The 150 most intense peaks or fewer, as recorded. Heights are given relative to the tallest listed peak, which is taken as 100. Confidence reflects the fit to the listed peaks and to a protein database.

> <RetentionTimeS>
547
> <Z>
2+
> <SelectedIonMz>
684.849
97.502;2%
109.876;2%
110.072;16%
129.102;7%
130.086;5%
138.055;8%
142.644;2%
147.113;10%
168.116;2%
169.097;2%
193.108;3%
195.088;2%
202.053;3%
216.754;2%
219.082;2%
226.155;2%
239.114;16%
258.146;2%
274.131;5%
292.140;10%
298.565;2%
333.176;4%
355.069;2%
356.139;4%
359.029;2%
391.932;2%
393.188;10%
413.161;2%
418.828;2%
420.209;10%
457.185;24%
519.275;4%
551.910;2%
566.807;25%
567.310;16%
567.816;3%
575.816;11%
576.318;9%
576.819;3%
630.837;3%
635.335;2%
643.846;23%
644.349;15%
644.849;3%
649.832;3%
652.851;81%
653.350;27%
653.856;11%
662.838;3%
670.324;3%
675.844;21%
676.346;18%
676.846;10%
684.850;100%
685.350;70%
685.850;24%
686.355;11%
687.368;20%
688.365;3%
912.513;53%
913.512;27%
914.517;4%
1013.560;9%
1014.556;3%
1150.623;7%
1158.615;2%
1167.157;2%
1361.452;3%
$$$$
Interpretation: AM(+15.99)HTPKPAVSGEK [0.99]
Mods: oxidation on M2
Formula: C58H97N17O19S
Calculated mass: 1367.6867 Da
Explained intensity: 86%
Backbone bonds with an ion: 8 of 12
Protein: Proliferation marker protein Ki-67 (MKI67, P46013)
Location: 1537-1549
Protein's organism: Homo sapiens
Observed mass: 1367.683 Da
Residues whose order the peaks leave open: A1-M2, P5-K6, P7-A8, G11-E12
Ion assignments:
110.072,immonium H
129.102,y1-H2O
130.086,y1-NH3
147.113,y1
169.097,internal-PA
219.082,b2
226.155,internal-PK
239.114,internal-HT
258.146,y2-H2O
292.140,b3-CH4SO
333.176,y3
356.139,b3
393.188,b4-CH4SO
420.209,y4
457.185,b4
519.275,y5
566.807,y11-H2O²⁺
567.310,y11-H2O²⁺+i
567.816,y11-H2O²⁺+2i
575.816,y11²⁺
576.318,y11²⁺+i
576.819,y11²⁺+2i
652.851,parent-CH4SO²⁺
653.350,parent-CH4SO²⁺+i
653.856,parent-CH4SO²⁺+2i
675.844,parent-H2O²⁺
676.346,parent-H2O²⁺+i
676.846,parent-H2O²⁺+2i
684.850,parent²⁺
685.350,parent²⁺+i
685.850,parent²⁺+2i
686.355,parent²⁺+3i
687.368,y7
912.513,y9
913.512,y9+i
914.517,y9+2i
1013.560,y10
1014.556,y10+i
1150.623,y11

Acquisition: Origin (species): Homo sapiens. Sample details: method: label-free. The peptides result from digestion with trypsin. Fragmentation used: HCD.